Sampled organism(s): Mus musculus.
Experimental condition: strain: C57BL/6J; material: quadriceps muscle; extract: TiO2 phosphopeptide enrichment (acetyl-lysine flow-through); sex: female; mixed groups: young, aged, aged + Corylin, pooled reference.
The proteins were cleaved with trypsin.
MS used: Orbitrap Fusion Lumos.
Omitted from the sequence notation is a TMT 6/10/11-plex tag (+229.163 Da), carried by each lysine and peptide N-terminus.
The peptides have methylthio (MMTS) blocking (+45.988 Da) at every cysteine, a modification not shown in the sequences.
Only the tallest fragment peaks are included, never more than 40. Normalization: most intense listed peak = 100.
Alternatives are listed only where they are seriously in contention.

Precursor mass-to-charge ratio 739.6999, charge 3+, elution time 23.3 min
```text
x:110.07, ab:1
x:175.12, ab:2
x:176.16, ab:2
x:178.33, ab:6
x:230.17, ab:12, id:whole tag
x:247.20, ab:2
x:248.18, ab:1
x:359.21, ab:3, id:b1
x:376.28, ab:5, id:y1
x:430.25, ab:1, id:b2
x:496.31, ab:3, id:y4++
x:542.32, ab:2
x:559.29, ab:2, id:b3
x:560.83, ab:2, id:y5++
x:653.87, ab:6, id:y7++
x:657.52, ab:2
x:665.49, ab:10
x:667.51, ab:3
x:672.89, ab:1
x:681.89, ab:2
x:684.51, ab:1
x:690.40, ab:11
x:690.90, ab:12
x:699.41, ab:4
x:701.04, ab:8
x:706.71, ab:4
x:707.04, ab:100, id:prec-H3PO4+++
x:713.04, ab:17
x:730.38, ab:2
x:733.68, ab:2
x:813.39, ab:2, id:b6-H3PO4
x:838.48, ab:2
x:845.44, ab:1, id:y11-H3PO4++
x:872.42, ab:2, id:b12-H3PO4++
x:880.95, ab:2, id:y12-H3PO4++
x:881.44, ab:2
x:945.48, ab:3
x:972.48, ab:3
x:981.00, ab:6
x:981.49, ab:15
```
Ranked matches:
#1 EAEQGS(ph)GEEKEEK | 0.99
Molecular formula: C81[13C]12H153N19[15N]3O37P; Theoretical neutral mass: 2216.0818 Da; Backbone bonds with an ion: 7 of 12; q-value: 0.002; From protein: ATP-binding cassette sub-family F member 1 (Abcf1, Q6P542); Residues: 220-232; Protein's organism: Mus musculus